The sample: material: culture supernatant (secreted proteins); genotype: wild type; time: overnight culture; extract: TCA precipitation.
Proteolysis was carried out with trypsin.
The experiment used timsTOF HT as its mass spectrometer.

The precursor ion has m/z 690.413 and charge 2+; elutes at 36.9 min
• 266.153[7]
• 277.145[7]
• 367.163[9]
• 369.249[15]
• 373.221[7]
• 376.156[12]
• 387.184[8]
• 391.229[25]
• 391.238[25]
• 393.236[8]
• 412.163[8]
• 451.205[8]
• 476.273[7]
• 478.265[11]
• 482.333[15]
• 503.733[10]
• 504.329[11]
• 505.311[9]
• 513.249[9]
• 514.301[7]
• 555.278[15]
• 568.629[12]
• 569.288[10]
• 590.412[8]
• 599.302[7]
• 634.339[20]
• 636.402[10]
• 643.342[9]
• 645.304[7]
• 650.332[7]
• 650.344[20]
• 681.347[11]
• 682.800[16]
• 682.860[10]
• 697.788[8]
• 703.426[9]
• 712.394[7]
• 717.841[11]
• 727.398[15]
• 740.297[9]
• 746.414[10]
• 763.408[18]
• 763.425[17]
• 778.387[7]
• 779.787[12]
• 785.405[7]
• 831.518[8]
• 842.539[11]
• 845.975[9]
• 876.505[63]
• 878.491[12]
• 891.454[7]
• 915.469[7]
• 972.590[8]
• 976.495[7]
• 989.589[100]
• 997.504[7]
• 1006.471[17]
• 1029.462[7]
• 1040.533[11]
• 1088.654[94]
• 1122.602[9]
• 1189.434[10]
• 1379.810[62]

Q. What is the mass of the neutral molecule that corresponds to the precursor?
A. Taking the proton mass 1.00728 off the m/z and then multiplying by 2 gives 1378.811 Da.

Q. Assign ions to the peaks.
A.
476.273  y4
650.332  y6
763.425  y7
876.505  y8
989.589  y9
1088.654  y10
391.238  b3
373.221  b3-H2O
1379.810  prec

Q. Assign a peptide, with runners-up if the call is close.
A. YKVIILSSSELK
Certainty: 0.99
Also possible: none found

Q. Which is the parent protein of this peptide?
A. Lipocalin-like domain-containing protein (D1632_09260, A0A3M7LE70), residues 117 to 128 (not unique: other genes encoding it, 1).

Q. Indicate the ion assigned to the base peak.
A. Assignment for m/z 989.589: y9, i.e. the last 9 residues (IILSSSELK), charge 1+.

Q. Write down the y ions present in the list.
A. y4, y6, y7, y8, y9 and y10.